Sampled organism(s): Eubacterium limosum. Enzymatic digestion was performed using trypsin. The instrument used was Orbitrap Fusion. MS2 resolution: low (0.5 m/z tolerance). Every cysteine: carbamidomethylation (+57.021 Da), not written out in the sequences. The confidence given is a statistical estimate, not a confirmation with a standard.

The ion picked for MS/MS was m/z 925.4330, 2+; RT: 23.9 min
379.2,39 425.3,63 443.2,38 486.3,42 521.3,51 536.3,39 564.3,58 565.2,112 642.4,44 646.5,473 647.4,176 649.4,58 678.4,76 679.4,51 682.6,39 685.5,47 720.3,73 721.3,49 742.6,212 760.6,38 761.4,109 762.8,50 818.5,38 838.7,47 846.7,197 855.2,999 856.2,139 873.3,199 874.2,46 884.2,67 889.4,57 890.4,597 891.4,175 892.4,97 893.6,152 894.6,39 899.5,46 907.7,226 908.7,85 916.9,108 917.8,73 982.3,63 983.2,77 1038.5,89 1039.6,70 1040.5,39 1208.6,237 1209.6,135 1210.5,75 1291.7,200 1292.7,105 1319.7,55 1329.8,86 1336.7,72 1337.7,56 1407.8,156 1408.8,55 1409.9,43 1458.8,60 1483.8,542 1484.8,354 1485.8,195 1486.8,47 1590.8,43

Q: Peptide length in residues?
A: 19 residues.

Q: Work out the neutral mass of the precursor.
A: The expression (m/z − 1.00728) × 2 evaluates to 1848.851 Da.

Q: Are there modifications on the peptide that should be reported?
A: Yes, this peptide has oxidation on M11.

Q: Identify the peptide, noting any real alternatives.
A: SAGGGIAQGLM(ox)GNAQEMNK [99%]

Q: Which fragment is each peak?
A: 1208.6 is y11 | 846.7 is y17++ | 891.4 is y8 | 1407.8 is y13 | 1209.6 is y11 iso1 | 892.4 is y8 iso1 | 1038.5 is y9 | 1329.8 is b15 | 720.3 is y6 | 1336.7 is y12 | 1039.6 is y9 iso1 | 425.3 is b6-H2O | 1458.8 is b16 | 649.4 is y5 | 1337.7 is y12 iso1 | 1319.7 is y12-NH3 | 1408.8 is y13 iso1 | 521.3 is y4 | 642.4 is b8 | 486.3 is a7 | 443.2 is b6

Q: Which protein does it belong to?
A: Bacterial Pleckstrin homology domain-containing protein (ELLFYP34_00402, A0A6N3FG34), residues 20 to 38; the same sequence is also encoded elsewhere (other genes: 1).

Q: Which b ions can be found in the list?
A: b6, b8, b15 and b16.

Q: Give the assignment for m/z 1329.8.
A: m/z: 1329.8 | Ion: b15 | Description: the first 15 residues (SAGGGIAQGLMGNAQ), charge 1+